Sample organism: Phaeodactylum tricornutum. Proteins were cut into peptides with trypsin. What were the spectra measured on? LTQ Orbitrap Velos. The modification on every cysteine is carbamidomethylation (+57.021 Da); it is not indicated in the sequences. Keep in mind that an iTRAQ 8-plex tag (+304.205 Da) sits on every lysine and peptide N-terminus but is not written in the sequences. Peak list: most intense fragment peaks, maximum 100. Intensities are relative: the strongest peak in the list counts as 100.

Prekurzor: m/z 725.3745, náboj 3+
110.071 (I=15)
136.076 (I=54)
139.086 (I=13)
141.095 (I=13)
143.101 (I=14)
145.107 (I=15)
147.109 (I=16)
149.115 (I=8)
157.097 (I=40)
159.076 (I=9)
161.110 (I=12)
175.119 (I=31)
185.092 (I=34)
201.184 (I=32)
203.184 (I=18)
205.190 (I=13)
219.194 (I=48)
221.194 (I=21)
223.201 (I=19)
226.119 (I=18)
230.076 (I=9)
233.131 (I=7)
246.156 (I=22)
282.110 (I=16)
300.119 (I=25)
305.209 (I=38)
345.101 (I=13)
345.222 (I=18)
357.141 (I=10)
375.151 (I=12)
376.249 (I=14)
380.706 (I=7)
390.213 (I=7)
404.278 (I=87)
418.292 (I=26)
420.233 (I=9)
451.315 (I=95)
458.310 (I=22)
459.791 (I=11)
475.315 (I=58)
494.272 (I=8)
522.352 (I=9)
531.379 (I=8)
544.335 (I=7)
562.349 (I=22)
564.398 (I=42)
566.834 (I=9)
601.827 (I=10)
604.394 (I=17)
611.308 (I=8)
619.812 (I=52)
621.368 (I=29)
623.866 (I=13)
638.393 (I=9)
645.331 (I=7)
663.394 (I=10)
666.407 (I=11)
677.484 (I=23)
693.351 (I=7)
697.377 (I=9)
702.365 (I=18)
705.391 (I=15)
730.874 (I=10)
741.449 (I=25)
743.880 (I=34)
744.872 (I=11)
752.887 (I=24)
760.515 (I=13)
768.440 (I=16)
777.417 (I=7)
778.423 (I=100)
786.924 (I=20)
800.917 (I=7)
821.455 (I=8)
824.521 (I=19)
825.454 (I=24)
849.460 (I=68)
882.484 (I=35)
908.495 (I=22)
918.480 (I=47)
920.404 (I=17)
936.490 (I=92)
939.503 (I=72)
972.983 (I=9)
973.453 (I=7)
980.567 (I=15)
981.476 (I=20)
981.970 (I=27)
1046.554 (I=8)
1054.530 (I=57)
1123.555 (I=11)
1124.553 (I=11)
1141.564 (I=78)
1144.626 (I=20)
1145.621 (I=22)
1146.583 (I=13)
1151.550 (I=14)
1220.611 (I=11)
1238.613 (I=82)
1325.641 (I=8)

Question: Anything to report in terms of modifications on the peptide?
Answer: No, none.

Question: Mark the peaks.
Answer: y_1 175.119 | y_2 246.156 | y_3 345.222 | y_4 458.310 | y_5 621.368 | y_6 768.440 | y_7 825.454 | y_8 882.484 | y_9 939.503 | y_10 1054.530 | y_11 1141.564 | y_12 1238.613 | y_12²⁺ 619.812 | y_13 1325.641 | b_1 404.278 | b_2 475.315 | b_3 562.349 | b_4 663.394 | b_5 778.423 | b_6 849.460 | b_7 936.490 | y_11-H2O 1123.555 | y_11-NH3 1124.553 | y_12-H2O 1220.611 | b_3-H2O 544.335 | b_7-H2O 918.480 | a_7 908.495 | int(SP-CO) 157.097 | int(AS) 159.076 | int(SP) 185.092 | int(DGG) 230.076 | int(PSD-H2O) 282.110 | int(PSD) 300.119 | int(PSDG) 357.141 | int(ASTD) 375.151 | imm. Y 136.076

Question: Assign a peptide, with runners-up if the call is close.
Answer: VASTDASPSDGGGFYLVAR
Estimated confidence: 99%
Lower-ranked matches: nothing close

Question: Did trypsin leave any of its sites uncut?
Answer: No missed sites.